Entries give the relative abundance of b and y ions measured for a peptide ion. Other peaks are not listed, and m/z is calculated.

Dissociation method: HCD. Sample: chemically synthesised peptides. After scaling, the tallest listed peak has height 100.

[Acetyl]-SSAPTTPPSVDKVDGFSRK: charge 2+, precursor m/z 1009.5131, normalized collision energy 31
217.082 3 b2
288.119 25 b3
385.172 6 b4
390.246 2 y3
486.219 4 b5
594.336 43 y5
619.330 2 y11++
667.857 11 y12++
709.363 7 y6
716.383 100 y13++
766.907 14 y14++
808.431 7 y7
817.431 2 y15++
865.957 47 y16++
901.476 5 y17++
936.526 20 y8
944.992 2 y18++
1051.553 8 y9
1150.621 2 y10
1237.654 6 y11
1334.706 15 y12
1424.690 5 b14
1431.759 68 y13
1532.807 3 y14
1633.854 4 y15
1730.907 5 y16

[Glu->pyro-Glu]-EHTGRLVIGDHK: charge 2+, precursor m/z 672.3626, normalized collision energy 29
147.113 12 y1
249.098 4 b2
284.172 76 y2
350.146 3 b3
388.214 1 b7++
399.199 2 y3
444.756 2 b8++
456.220 14 y4
530.780 5 b10++
548.317 1 y10++
563.268 3 b5
569.304 7 y5
599.310 28 b11++
668.373 2 y6
676.353 3 b6
775.421 13 b7
781.457 2 y7
888.505 18 b8
945.526 5 b9
994.579 2 y9
1060.553 100 b10
1197.612 11 b11

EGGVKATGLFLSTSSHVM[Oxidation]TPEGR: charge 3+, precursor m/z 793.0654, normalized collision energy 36
175.119 25 y1
187.071 7 b2
232.140 95 y2
244.093 69 b3
343.161 20 b4
361.183 7 y3
458.236 100 y4
471.727 29 y8++
480.761 5 b10++
515.243 16 y9++
537.303 5 b11++
542.293 31 b6
558.759 12 y10++
559.283 64 y5
580.819 4 b12++
609.283 9 y11++
652.799 20 y12++
700.362 17 b8
706.319 63 y6
709.341 19 y13++
782.875 16 y14++
786.904 5 b16++
805.387 60 y7
813.446 55 b9
836.439 13 b17++
839.417 4 y15++
867.928 9 y16++
909.956 4 b18++
918.451 15 y17++
942.446 36 y8
953.970 13 y18++
960.515 57 b10
1018.018 8 y19++
1029.478 24 y9
1073.599 8 b11
1116.510 25 y10
1217.558 21 y11
1304.590 47 y12
1417.674 20 y13
1435.743 5 b15
1564.742 7 y14

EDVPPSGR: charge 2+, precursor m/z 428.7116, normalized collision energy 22
245.077 21 b2
257.143 100 y5++
306.677 5 y6++
319.172 1 y3
344.145 9 b3
416.225 23 y4
513.278 72 y5
612.346 6 y6

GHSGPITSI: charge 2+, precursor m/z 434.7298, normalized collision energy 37
110.071 25 imm. H
132.102 96 y1
195.088 100 b2
218.601 11 b5++
219.134 98 y2
282.120 52 b3
320.182 3 y3
325.666 2 b7++
339.141 60 b4
436.194 36 b5
549.278 28 b6
650.326 6 b7
737.358 3 b8

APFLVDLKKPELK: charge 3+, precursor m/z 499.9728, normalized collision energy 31
147.113 14 y1
169.097 20 b2
260.197 29 y2
316.166 8 b3
371.745 5 y6++
428.287 54 y7++
429.250 3 b4
485.800 10 y8++
486.292 25 y4
528.318 3 b5
535.334 28 y9++
591.876 49 y10++
614.387 20 y5
643.345 4 b6
665.411 100 y11++
713.937 29 y12++
742.482 8 y6
855.566 4 y7
970.593 12 y8
1069.662 9 y9
1182.746 3 y10

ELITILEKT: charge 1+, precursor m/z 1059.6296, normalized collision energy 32
243.134 53 b2
248.160 24 y2
356.218 43 b3
377.203 10 y3
457.266 100 b4
490.287 31 y4
570.350 49 b5
603.371 14 y5
683.434 16 b6
704.419 17 y6
812.476 7 b7
817.503 6 y7
940.571 1 b8

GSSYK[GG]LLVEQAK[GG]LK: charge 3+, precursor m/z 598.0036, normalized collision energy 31
145.061 14 b2
147.113 11 y1
232.093 1 b3
260.197 17 y2
351.219 3 y5++
375.693 3 b6++
395.156 3 b4
415.740 6 y6++
432.235 4 b7++
465.274 7 y7++
481.769 1 b8++
502.335 37 y3
521.816 3 y8++
573.372 65 y4
578.358 3 y9++
637.294 18 b5
699.427 23 y10++
701.430 65 y5
750.378 49 b6
780.959 12 y11++
823.449 3 b13++
824.475 11 y12++
830.473 100 y6
863.462 50 b7
929.541 54 y7
962.531 17 b8
1042.625 19 y8
1091.573 4 b9
1155.710 13 y9
1290.669 1 b11